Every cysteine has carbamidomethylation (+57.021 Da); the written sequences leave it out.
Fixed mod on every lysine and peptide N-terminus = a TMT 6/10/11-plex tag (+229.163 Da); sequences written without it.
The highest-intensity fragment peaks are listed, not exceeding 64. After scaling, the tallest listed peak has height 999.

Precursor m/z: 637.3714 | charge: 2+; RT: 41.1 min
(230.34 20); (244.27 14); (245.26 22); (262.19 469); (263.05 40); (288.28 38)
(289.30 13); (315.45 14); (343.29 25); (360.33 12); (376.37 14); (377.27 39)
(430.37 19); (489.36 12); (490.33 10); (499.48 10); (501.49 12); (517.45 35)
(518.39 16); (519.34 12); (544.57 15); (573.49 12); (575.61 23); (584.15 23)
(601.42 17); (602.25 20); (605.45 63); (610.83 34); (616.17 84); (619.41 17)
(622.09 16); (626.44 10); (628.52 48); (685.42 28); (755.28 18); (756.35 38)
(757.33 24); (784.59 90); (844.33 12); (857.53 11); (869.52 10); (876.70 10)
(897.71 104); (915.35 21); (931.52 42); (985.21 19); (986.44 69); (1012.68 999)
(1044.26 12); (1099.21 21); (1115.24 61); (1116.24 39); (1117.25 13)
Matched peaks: {"y2+ +SR": 262.19, "y3+ +N(deam)": 377.27, "y9+": 931.52, "b1+ +L": 343.29, "b3+ +SS": 517.45, "b5+ +PA": 685.42, "b6+ +V": 784.59, "b7+ +I": 897.71, "b8+ +N(deam)": 1012.68, "y2-NH3+": 245.26, "p-H2O++": 628.52, "b3+ M+1": 518.39}
Rank 1: LSSPAVIN(deam)SR
Estimated probability: 0.99
PTMs: deamidation on N8
Theoretical neutral mass: 1272.7241 Da
Precursor mass error: +3.3 ppm
Matched intensity: 67%
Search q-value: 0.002
Residues whose order the peaks leave open: P4-A5, S9-R10

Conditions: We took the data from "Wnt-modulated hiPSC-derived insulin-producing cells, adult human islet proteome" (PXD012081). Sample species: Homo sapiens. Recorded for this sample: run type: fraction series; material: hiPSC-derived pancreatic endocrine cells and adult pancreatic islets (mixed in TMT pool); extract: basic pH reversed-phase peptide fraction. Proteins were cut into peptides with trypsin. Instrument: Orbitrap Fusion, CID. Fragment m/z values are accurate only to about 0.5.